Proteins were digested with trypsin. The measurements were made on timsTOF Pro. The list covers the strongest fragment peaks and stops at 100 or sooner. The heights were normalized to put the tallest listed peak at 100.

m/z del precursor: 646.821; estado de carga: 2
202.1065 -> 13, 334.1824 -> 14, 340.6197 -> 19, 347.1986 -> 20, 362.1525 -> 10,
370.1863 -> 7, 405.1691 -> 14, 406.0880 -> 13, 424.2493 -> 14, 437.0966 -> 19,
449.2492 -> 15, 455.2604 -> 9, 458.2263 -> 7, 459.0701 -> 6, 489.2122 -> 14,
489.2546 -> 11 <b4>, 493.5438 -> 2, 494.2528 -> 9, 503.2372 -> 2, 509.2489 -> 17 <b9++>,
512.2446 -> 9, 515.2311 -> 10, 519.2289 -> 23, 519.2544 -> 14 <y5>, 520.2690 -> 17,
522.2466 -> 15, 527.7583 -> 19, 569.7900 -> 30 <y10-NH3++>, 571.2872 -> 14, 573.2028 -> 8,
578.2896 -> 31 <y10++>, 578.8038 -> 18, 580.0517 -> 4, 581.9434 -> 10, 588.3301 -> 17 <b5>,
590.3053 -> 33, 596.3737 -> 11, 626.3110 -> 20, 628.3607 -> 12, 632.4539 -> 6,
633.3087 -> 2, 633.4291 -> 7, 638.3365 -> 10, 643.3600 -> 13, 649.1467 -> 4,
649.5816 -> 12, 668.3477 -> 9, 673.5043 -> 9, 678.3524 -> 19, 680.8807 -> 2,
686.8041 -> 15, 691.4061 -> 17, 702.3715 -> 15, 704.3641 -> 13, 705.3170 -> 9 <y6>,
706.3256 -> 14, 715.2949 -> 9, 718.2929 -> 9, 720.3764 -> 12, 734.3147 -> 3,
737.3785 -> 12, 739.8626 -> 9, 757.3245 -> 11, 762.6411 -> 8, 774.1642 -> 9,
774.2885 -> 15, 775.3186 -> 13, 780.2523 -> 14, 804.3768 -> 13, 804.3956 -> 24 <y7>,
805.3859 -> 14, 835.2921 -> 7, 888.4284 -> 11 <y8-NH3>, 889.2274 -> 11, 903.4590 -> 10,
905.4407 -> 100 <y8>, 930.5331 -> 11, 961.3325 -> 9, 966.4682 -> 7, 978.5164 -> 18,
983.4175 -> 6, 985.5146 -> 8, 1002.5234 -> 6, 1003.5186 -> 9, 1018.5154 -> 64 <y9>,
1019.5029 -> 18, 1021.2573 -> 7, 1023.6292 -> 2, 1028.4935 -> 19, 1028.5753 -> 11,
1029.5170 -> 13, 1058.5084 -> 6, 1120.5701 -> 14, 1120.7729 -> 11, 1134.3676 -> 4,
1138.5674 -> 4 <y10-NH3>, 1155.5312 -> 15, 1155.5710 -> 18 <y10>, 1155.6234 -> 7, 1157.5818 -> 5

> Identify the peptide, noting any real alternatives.
HHITVWGEGTR
Match confidence: 99%

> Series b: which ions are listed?
b4, b5 and b9.

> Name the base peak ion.
What appears at m/z 905.4407 is y8, namely the last 8 residues (TVWGEGTR), charge 1+.